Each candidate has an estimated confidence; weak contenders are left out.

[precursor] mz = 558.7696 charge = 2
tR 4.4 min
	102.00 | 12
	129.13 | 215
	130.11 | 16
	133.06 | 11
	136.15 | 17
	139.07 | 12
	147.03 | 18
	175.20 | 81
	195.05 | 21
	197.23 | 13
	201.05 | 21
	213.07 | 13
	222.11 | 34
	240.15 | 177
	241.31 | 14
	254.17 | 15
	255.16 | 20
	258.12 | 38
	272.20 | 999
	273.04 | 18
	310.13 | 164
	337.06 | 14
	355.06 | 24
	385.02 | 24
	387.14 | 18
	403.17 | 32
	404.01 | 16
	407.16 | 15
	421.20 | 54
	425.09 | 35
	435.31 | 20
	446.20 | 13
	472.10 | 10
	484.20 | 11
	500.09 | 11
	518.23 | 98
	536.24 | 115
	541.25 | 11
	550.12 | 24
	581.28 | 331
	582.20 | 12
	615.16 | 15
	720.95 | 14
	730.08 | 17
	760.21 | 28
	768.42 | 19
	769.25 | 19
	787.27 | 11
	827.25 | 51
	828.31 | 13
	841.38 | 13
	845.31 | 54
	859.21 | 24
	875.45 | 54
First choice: EKYDPPDPR - 99%
Calculated monoisotopic mass: 1115.5247 Da; Mass error: -0.1 ppm; Share of listed intensity explained: 65%; Bonds covered: 5 of 8; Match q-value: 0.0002; Observed mass: 1115.525 Da; Stretches of unproven order: E1-K2, P5-D7
Ions assigned:
175.20: y1+
240.15: b2-H2O+
258.12: b2+
272.20: y2+
403.17: b3-H2O+
421.20: b3+
518.23: b4-H2O+
536.24: b4+
581.28: y5+
582.20: y5+ 13C
827.25: b7-H2O+
845.31: b7+

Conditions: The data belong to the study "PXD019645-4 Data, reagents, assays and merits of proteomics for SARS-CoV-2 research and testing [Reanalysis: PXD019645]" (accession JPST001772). Enzyme used for proteolysis: trypsin. Data acquired on Orbitrap Fusion Lumos. Fragment masses are of low resolution, good to about 0.5 m/z.